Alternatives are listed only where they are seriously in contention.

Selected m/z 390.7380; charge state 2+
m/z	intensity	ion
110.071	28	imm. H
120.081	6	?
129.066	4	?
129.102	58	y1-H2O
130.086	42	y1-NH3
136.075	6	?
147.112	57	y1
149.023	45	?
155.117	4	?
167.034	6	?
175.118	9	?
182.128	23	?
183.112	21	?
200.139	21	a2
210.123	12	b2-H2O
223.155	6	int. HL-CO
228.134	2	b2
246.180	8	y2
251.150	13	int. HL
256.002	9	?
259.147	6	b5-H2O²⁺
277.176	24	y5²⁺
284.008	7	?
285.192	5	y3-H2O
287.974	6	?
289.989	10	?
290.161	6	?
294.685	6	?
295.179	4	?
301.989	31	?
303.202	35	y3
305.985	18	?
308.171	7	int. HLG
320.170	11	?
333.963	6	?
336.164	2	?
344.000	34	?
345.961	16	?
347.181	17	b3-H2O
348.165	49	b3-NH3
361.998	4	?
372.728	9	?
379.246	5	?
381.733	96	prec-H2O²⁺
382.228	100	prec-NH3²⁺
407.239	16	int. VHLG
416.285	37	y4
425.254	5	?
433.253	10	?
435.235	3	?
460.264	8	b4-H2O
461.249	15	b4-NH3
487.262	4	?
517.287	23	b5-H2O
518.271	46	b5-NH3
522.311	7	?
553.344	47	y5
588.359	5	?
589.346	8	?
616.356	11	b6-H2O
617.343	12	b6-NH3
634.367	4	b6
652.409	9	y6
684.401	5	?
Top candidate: QVHLGVK, confident
Mods: none | Monoisotopic mass: 779.4654 Da | Matched intensity: 70% | Neutral mass: 779.461 Da | Residues whose order the peaks leave open: none

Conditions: Organism: Homo sapiens. Digestion: trypsin. Fragment ions were generated by HCD.